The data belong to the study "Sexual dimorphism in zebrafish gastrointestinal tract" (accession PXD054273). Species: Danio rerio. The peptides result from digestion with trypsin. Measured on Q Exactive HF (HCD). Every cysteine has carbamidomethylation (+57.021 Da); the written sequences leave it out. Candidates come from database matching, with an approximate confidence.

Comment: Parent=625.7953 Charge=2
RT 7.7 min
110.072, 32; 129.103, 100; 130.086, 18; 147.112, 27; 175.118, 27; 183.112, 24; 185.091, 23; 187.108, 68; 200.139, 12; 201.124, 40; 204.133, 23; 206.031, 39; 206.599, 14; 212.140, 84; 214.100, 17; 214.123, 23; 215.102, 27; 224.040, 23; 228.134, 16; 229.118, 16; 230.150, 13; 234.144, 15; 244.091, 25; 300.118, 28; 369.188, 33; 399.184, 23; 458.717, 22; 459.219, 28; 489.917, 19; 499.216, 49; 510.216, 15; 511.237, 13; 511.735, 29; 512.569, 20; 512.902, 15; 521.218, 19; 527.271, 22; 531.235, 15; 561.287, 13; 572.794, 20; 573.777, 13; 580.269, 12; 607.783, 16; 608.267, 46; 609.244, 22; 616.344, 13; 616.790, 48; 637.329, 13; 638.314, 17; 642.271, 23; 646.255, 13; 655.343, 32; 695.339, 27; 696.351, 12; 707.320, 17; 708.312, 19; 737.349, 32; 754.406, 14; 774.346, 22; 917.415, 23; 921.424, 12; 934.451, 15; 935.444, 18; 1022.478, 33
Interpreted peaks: {"147.112": "y1 +K", "234.144": "y2 +S", "531.235": "y4 +CH", "646.255": "y5 +D", "774.346": "y6 +K", "921.424": "y7 +F", "1022.478": "y8 +T", "511.735": "y8(2+)", "229.118": "b2 +EV", "129.103": "y1-H2O", "130.086": "y1-NH3", "459.219": "b4-H2O", "201.124": "a2", "616.790": "prec-H2O(2+)", "110.072": "immonium H"}
Interpretation: EVTFKDCHSK
P(correct): 99%
Could also be: none
Monoisotopic mass: 1249.5761 Da; Precursor error: -0.1 ppm; Backbone bonds with an ion: 7 of 9; Protein match: Mucin-5B (muc2.1, A0AC58IXE6); Residues: 1056-1065; Taxon: Danio rerio; Neutral mass: 1249.576 Da; Stretches of unproven order: E1-V2, C7-H8